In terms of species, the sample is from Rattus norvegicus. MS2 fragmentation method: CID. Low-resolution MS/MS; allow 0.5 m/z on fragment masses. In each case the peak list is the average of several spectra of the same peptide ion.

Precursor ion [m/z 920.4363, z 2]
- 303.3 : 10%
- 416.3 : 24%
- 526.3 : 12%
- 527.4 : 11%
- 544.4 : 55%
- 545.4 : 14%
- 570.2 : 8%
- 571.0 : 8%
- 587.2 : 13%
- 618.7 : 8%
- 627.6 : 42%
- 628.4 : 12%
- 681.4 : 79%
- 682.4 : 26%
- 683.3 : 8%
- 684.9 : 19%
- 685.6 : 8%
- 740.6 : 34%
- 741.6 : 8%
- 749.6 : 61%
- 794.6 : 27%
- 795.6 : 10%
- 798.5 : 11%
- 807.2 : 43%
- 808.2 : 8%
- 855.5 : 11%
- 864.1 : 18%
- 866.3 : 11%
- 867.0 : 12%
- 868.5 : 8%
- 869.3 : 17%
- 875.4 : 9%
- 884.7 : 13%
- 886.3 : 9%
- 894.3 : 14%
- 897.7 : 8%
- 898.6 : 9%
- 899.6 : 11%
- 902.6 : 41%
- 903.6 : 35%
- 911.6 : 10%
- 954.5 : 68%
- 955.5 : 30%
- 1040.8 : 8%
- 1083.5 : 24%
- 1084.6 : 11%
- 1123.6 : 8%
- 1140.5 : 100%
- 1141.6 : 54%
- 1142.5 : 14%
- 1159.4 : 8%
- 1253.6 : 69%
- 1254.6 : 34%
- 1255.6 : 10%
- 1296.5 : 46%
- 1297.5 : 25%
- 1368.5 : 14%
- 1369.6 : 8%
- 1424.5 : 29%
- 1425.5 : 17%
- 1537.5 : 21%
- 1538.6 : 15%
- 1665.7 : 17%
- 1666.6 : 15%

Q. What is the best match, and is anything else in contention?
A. LNDEDLGEC[+57.0215]LHQIQR
Confidence in the match: 0.99

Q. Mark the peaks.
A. 303.3 y2, 416.3 y3, 526.3 y4-H2O, 544.4 y4, 545.4 y4 iso1, 570.2 b5-NH3, 587.2 b5, 627.6 y10^2+, 681.4 y5, 684.9 y11^2+, 749.6 y12^2+, 794.6 y6, 795.6 y6 iso1, 807.2 y13^2+, 864.1 y14^2+, 868.5 b8-H2O, 869.3 b8-NH3, 886.3 b8, 911.6 precursor-H2O^2+, 954.5 y7, 955.5 y7 iso1, 1083.5 y8, 1084.6 y8 iso1, 1123.6 y9-NH3, 1140.5 y9, 1141.6 y9 iso1, 1159.4 b10, 1253.6 y10, 1254.6 y10 iso1, 1296.5 b11, 1297.5 b11 iso1, 1368.5 y11, 1369.6 y11 iso1, 1424.5 b12, 1425.5 b12 iso1, 1537.5 b13, 1538.6 b13 iso1, 1665.7 b14, 1666.6 b14 iso1